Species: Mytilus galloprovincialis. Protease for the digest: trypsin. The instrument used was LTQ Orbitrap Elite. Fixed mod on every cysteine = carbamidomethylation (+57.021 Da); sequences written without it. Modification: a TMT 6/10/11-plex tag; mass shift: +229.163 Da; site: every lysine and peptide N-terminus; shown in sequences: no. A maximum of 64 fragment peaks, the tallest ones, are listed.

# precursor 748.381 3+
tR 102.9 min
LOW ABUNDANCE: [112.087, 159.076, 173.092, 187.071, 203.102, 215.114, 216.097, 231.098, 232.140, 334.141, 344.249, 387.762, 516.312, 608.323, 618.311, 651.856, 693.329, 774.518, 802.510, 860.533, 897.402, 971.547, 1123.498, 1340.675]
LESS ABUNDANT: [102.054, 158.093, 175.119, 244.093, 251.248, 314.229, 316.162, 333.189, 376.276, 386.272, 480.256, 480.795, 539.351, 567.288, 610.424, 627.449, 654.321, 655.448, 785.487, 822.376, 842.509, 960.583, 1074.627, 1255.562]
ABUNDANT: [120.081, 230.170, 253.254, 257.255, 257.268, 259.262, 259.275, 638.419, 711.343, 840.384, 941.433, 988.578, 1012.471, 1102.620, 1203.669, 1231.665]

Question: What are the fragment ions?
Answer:
mz,ion
175.119,y(1)
232.140,y(2)
333.189,y(3)
480.256,y(4)
567.288,y(5)
654.321,y(6)
711.343,y(7)
840.384,y(8)
941.433,y(9)
1012.471,y(10)
1255.562,y(12)
386.272,b(1)
655.448,b(4)
802.510,b(5)
988.578,b(7)
1102.620,b(8)
1231.665,b(9)
651.856,b(10)^2
158.093,y(1)-17
215.114,y(2)-17
316.162,y(3)-17
693.329,y(7)-18
822.376,y(8)-18
1123.498,y(11)-18
539.351,b(3)-17
638.419,b(4)-17
785.487,b(5)-17
842.509,b(6)-17
971.547,b(7)-17
627.449,a(4)
774.518,a(5)
960.583,a(7)
1074.627,a(8)
1203.669,a(9)
159.076,internal-TG
173.092,internal-AT
187.071,internal-GE
203.102,internal-TE-28
216.097,internal-EN-28
231.098,internal-TE
244.093,internal-EN
334.141,internal-FGE
102.054,E immonium
112.087,R-17 immonium
120.081,F immonium
230.170,intact tag

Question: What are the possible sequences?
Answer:
* RIGVFGENEATEGSSFTGR (0.99)